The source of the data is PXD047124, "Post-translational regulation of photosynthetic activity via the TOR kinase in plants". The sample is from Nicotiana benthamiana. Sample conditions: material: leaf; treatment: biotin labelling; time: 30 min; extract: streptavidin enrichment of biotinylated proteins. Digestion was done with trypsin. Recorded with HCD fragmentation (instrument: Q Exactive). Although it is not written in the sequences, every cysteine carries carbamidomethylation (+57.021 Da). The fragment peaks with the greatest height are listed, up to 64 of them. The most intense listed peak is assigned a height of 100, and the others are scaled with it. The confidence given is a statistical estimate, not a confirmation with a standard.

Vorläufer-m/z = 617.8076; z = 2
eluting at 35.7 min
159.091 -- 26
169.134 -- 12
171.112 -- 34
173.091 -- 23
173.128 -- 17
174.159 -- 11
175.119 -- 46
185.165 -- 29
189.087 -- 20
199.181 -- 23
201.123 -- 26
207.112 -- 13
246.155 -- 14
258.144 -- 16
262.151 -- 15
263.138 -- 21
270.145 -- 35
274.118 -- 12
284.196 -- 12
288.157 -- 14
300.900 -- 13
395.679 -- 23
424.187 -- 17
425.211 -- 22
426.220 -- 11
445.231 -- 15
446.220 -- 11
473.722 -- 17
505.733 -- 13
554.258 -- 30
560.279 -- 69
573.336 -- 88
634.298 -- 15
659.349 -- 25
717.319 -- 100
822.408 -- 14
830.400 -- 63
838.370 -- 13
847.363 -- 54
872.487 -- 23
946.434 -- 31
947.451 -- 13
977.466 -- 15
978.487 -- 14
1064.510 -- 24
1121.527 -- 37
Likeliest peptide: LGSFLYEYSR (confident)
PTMs: none | Molecular formula: C58H83N13O17 | Calculated mass: 1233.6030 Da | Backbone bonds with an ion: 9 of 9 | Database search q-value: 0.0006 | Cleavage: one end was not made by the enzyme | Stretches of unproven order: none
Interpreted peaks:
171.112  b2
175.119  y1
258.144  b3
262.151  y2
425.211  y3
554.258  y4
717.319  y5
830.400  y6
977.466  y7
1064.510  y8
1121.527  y9